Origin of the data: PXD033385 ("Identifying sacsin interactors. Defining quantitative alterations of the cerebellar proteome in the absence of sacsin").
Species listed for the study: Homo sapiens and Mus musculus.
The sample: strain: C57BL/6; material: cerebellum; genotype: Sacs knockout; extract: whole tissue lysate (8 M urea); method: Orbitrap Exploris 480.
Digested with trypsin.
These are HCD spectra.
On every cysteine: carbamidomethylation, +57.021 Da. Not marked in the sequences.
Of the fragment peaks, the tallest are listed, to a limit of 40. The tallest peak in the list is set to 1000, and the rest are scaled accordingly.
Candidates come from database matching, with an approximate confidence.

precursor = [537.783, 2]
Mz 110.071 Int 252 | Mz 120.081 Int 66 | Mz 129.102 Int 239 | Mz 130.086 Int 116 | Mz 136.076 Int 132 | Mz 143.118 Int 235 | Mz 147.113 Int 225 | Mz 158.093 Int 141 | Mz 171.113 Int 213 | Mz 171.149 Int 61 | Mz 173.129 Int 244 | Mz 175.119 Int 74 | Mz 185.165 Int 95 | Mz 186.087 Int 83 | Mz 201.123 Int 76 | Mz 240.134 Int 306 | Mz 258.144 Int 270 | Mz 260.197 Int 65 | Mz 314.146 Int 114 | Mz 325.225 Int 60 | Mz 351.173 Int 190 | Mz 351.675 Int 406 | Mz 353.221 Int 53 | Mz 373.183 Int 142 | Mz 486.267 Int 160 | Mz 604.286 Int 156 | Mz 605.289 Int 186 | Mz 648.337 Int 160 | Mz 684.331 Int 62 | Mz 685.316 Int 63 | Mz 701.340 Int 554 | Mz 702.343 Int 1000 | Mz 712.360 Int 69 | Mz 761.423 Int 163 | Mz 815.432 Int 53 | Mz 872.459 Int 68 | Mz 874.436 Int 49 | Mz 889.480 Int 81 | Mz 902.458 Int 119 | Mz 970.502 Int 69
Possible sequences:
#1 NAQLGEAMIK (0.99)
Modifications: none
Chemical formula: C45H79N13O15S
Theoretical neutral mass: 1073.5539 Da
Backbone bonds with an ion: 6 of 9
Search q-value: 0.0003
Neutral mass: 1073.551 Da
Order taken from the database: N1-A2, G5-A7
Annotated peaks: 129.102 (y1-H2O) | 130.086 (y1-NH3) | 147.113 (y1) | 158.093 (a2) | 186.087 (b2) | 260.197 (y2) | 314.146 (b3) | 648.337 (y6) | 684.331 (b7) | 761.423 (y7) | 872.459 (y8-NH3) | 889.480 (y8)